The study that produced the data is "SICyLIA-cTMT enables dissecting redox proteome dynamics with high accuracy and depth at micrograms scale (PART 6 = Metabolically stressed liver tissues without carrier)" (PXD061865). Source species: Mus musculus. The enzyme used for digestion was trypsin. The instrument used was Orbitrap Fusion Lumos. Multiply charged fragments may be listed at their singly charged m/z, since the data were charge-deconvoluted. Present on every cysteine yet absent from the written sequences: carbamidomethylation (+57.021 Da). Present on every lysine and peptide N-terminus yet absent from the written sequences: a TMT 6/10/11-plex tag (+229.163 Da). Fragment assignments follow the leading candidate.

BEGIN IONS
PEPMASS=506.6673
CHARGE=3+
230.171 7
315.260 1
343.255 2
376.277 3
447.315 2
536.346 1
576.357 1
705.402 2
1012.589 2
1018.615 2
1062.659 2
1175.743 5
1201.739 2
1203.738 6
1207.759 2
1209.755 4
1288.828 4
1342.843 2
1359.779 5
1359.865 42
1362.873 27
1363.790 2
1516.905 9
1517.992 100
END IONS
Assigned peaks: y1 376.277 | y2 447.315 | y3 576.357 | y4 705.402 | y5 1062.659 | y6 1175.743 | b1 343.255 | b5++ 536.346 | a1 315.260 | parent 1517.992 | tag ion 230.171
Peptide matches:
#1 ILKEEAK: highly likely
Mods: only the fixed ones
Chemical formula: C61[13C]12H127N12[15N]3O18
Error: +0.2 ppm
Intensity explained: 54%
Bond coverage: 6 of 6
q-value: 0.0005
Source protein: Ataxin-2-like protein (Atxn2l, Q7TQH0)
Position in protein: 574-580
Organism: Mus musculus
Neutral mass: 1516.980 Da
Order taken from the database: none